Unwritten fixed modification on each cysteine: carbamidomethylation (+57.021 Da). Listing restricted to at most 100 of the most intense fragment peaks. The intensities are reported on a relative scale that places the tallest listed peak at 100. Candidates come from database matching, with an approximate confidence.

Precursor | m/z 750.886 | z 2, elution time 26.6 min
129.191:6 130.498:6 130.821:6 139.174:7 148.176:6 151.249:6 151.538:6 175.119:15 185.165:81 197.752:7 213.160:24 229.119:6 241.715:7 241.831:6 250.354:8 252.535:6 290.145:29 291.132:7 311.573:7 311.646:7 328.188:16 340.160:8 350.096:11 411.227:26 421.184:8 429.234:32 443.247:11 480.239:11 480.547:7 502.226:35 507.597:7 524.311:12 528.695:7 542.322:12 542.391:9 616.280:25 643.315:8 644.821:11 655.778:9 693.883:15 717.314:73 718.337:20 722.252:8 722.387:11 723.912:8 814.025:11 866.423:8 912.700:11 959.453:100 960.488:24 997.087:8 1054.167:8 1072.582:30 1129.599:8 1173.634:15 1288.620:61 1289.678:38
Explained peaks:
175.119  y1
185.165  a2
213.160  b2
229.119  ID internal
290.145  y2
328.188  b3
411.227  b4-H2O
429.234  b4
443.247  b7^2
480.239  y7^2
502.226  y4
524.311  b5-H2O
542.322  b5
616.280  y5
644.821  y10^2
717.314  y6
959.453  y7
1288.620  y10
Matches:
- VIDTIK[GG]TNPDDR (secure, 99%)
PTMs: a diglycine remnant of ubiquitin on K6
Molecular formula: C62H105N19O24
Explained intensity: 60%
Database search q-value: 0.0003
From protein: Thymidylate synthase (TYMS, P04818)
Taxon: Homo sapiens

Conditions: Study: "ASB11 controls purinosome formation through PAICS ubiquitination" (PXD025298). Species: Homo sapiens. The study asks how the E3 ligase adaptor ASB11 controls purinosome formation through ubiquitination of the purine synthesis enzyme PAICS. Cells overexpressing ASB11 (heavy SILAC) or an empty vector (light SILAC) were treated with MG132 and mixed, and ubiquitinated peptides were enriched to map ASB11 substrates. The sample: material: kidney cells; treatment: proteasome inhibitor MG132; dose: 1 mM; time: 16 hours; medium: SILAC DMEM with 10% dialyzed fetal bovine serum; extract: K-ε-GG ubiquitin remnant peptide enrichment; method: SILAC (heavy Arg10/Lys6 vs light), Orbitrap Elite; silac mix: ASB11 overexpression (heavy) vs empty vector (light). Proteins were digested with trypsin. The experiment used HCD for fragmentation.